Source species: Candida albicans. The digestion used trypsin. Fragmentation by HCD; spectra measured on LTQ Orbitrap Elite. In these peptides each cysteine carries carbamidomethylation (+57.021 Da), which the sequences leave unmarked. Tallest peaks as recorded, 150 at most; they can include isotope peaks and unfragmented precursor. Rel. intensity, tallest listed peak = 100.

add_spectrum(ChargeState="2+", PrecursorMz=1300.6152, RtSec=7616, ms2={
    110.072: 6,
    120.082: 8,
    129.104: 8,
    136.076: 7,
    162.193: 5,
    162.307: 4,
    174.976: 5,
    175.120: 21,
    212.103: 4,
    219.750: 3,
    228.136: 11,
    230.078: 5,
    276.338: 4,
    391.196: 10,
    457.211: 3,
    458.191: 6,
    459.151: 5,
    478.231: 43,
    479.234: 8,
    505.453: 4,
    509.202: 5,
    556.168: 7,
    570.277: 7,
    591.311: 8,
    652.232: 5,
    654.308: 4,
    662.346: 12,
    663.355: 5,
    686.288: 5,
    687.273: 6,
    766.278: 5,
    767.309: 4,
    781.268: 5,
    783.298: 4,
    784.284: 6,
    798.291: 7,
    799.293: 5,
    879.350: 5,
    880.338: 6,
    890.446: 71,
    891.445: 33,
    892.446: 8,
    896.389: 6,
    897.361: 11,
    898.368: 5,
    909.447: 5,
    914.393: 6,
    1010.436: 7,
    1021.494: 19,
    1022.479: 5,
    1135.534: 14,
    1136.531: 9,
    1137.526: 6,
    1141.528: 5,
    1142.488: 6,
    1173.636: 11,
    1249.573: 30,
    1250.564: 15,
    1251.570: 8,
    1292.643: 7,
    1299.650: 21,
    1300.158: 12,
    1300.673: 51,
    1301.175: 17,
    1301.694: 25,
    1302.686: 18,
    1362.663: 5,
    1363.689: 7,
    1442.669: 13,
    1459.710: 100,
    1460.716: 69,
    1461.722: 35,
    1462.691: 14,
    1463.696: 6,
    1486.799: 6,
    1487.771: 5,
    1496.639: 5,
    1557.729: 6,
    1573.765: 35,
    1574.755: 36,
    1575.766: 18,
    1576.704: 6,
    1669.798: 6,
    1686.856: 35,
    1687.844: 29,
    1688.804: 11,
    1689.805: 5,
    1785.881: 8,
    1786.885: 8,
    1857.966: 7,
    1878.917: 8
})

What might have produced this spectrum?
LNNDNDEVLNPLNNMPMAISSER
How sure: firm, 99%
Not ruled out: none found

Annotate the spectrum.
175.12 y1, 212.10 internal NP, 228.14 b2, 230.08 internal ND, 391.20 y3, 457.21 b4, 458.19 internal NDEV, 459.15 internal NDND, 478.23 y4, 479.23 y4 isotope, 570.28 internal PLNNM, 591.31 y5, 662.35 y6, 663.36 y6 isotope, 686.29 b6, 798.29 b7-NH3, 799.29 b7-NH3 isotope, 890.45 y8, 891.45 y8 isotope, 892.45 y8 2nd isotope, 896.39 b8-H2O, 897.36 b8-NH3, 898.37 b8-NH3 isotope, 914.39 b8, 1010.44 b9-NH3, 1021.49 y9, 1135.53 y10, 1136.53 y10 isotope, 1137.53 y10 2nd isotope, 1141.53 b10, 1249.57 y11, 1362.66 y12, 1442.67 y13-NH3, 1459.71 y13, 1460.72 y13 isotope, 1461.72 y13 2nd isotope, 1573.77 y14, 1574.76 y14 isotope, 1575.77 y14 2nd isotope, 1669.80 y15-NH3, 1686.86 y15, 1785.88 y16, 1786.89 y16 isotope

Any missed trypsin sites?
Missed sites: 0.

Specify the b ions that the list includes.
b2, b4, b6, b8 and b10.